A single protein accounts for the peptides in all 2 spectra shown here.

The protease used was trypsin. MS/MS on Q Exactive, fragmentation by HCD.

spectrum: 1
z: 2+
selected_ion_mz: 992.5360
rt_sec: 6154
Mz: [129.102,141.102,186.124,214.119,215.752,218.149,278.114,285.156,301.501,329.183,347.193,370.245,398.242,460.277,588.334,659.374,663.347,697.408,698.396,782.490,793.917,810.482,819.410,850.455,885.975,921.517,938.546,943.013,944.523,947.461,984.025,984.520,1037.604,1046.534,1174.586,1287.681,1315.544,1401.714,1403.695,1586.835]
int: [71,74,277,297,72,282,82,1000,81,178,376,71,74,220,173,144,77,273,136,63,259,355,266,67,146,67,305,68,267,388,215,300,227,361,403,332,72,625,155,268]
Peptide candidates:
- VNALK[Carbamidomethyl]NLQVQC[Carbamidomethyl]AQIEAK: 0.90
Fragment ions:
218.15  y2
347.19  y3
460.28  y4
588.33  y5
659.37  y6
819.41  y7
947.46  y8
1046.53  y9
1174.59  y10
1287.68  y11
1401.71  y12
1586.84  y13
793.92  y13^2
850.46  y14^2
885.98  y15^2
943.01  y16^2
214.12  b2
285.16  b3
398.24  b4
697.41  b6
810.48  b7
938.55  b8
1037.60  b9
663.35  b11^2
129.10  y1-H2O
329.18  y3-H2O
921.52  b8-NH3
186.12  a2
370.25  a4
782.49  a7
984.03  parent-NH3^2
984.52  parent-NH3^2+i

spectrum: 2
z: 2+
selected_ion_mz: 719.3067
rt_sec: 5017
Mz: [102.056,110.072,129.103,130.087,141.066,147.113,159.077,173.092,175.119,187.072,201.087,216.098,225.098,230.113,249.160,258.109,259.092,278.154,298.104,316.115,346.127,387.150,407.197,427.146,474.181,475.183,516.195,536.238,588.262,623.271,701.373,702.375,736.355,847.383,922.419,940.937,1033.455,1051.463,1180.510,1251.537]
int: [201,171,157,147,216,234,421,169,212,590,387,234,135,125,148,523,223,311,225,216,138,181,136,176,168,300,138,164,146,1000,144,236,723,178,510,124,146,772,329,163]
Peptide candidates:
- ADAEEE[Carbamidomethyl]ISEEMK: 0.90
Fragment ions:
147.11  y1
278.15  y2
407.20  y3
536.24  y4
623.27  y5
736.36  y6
922.42  y7
1051.46  y8
1180.51  y9
1251.54  y10
187.07  b2
258.11  b3
387.15  b4
516.20  b5
129.10  y1-H2O
130.09  y1-NH3
1033.46  y8-H2O
159.08  a2
230.11  a3
173.09  internal-AE-CO
201.09  internal-AE
259.09  internal-EE
298.10  internal-EE[Carbamidomethyl]-H2O
316.12  internal-EE[Carbamidomethyl]
346.13  internal-SEE
102.06  Imm-E

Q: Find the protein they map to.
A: Nucleosome assembly protein 1 like 1 (NAP1L1, E1BZS2, Gallus gallus).

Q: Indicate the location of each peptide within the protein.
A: VNALKNLQVQCAQIEAK (79-95), ADAEEEISEEMK (137-148).

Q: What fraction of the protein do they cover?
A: The peptides cover 29 of the 393 residues, i.e. 7%.